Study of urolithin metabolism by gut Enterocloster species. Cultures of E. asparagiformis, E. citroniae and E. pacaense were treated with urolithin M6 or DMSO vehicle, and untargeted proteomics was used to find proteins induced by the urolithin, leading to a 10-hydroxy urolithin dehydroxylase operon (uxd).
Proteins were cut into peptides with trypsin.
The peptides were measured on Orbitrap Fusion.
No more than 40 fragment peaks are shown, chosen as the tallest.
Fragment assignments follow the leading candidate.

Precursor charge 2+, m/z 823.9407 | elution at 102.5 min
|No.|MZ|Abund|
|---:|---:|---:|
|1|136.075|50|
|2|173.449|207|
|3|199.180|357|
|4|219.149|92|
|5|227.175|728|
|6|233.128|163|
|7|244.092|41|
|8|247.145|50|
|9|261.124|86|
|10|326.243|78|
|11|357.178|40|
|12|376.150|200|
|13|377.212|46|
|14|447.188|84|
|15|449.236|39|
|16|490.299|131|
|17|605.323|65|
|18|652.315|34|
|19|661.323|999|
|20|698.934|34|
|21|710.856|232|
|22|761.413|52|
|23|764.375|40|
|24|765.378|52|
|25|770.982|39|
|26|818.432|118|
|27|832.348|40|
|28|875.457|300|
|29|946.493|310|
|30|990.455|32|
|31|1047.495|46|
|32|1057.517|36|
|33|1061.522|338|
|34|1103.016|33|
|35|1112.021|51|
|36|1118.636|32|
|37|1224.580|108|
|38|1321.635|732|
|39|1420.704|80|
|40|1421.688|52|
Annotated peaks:
- 136.075: imm Y
- 199.180: a2
- 227.175: b2
- 233.128: int(PY-CO)
- 244.092: int(DAG)
- 261.124: int(PY)
- 326.243: b3
- 376.150: int(PYD)
- 377.212: y3
- 447.188: int(PYDA)
- 490.299: y4
- 605.323: y5
- 652.315: y13-H2O++
- 661.323: y13++
- 710.856: y14++
- 761.413: y7
- 818.432: y8
- 875.457: y9
- 946.493: y10
- 1061.522: y11
- 1224.580: y12
- 1321.635: y13
- 1420.704: y14
Proposed peptide: IIVPYDAGGGVDITTR - 0.99
PTMs: none | Molecular formula: C73H119N19O24 | Monoisotopic mass: 1645.8675 Da | Mass error: -0.4 ppm | Explained intensity: 85% | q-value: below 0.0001 | Observed mass: 1645.867 Da | Residues whose order the peaks leave open: G10-V11, T14-R16